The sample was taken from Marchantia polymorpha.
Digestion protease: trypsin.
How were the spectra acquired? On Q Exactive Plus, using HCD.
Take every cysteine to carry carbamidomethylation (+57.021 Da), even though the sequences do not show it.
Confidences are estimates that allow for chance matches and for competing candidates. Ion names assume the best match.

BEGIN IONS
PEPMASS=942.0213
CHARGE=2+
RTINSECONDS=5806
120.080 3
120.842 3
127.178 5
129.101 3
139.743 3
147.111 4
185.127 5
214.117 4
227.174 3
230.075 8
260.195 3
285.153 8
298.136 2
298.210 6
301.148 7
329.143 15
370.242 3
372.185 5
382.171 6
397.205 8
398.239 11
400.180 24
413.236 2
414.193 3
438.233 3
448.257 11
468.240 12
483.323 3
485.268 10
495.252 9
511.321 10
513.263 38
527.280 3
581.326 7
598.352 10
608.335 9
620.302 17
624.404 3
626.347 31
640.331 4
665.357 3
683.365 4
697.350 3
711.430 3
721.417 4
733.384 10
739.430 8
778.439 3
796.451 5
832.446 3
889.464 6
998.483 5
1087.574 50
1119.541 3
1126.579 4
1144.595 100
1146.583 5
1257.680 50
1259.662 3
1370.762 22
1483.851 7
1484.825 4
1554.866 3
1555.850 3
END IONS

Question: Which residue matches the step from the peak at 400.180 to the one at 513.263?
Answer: With a residue mass of 113.084, leucine or isoleucine (L/I) matches the gap of 113.083.

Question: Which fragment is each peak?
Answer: y1 = 147.111, y2 = 260.195, y4 = 448.257, y6 = 620.302, y7 = 733.384, y8 = 832.446, y11 = 1087.574, y12 = 1144.595, y13 = 1257.680, y14 = 1370.762, y15 = 1483.851, b3 = 230.075, b4 = 329.143, b5 = 400.180, b6 = 513.263, b7 = 626.347, b8 = 739.430, b9 = 796.451, y1-H2O = 129.101, y12-H2O = 1126.579, b5-H2O = 382.171, b6-H2O = 495.252, b7-H2O = 608.335, b8-H2O = 721.417, b9-H2O = 778.439, a4 = 301.148, a5 = 372.185, a6 = 485.268, a7 = 598.352, a8 = 711.430, int. AL = 185.127, int. GGV = 214.117, int. LL = 227.174, int. GGVA = 285.153, int. ALL = 298.210

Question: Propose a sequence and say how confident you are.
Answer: DGGVALLLGPTGVIGDGMLK
Est. probability: 99%

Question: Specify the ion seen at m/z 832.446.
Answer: Peak m/z 832.446 -> y8: the last 8 residues (VIGDGMLK), charge 1+.